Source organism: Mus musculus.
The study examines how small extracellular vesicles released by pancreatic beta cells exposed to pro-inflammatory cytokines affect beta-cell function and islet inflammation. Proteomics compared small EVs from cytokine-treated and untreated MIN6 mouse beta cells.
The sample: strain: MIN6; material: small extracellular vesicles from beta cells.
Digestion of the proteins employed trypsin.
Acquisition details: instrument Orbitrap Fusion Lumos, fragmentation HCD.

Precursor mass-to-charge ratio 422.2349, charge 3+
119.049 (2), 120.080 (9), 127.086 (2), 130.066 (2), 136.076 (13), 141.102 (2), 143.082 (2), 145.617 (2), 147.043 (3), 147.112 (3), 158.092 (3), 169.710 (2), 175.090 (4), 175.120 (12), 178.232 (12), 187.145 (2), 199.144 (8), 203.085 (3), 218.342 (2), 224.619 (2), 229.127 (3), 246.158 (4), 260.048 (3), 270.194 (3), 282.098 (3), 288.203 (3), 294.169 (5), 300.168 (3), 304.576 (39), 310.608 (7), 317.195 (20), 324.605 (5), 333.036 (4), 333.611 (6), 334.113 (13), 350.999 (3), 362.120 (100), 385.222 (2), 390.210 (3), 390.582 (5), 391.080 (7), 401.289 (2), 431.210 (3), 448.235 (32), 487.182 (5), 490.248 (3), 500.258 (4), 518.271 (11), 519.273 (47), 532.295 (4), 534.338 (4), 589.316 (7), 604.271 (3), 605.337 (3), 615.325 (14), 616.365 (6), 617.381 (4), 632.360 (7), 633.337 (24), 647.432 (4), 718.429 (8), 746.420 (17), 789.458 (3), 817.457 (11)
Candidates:
1) LRDFTLAMAAR (99%)
Modifications: none
Elemental formula: C55H93N17O15S
Monoisotopic mass: 1263.6758 Da
Mass error: +5.6 ppm
Matched intensity: 41%
Taxon: Mus musculus
Stretches of unproven order: L1-R2
Annotated peaks:
519.27 y5
448.24 y4
633.34 b5
317.20 y3
746.42 b6
615.33 b5-H2O
175.12 y1
817.46 b7
120.08 imm(F)
718.43 a6
632.36 y6
532.30 b4
246.16 y2
300.17 y3-NH3
229.13 y2-NH3
431.21 y4-NH3
270.19 b2
158.09 y1-NH3
385.22 b3
127.09 b2-NH3++
224.62 y4++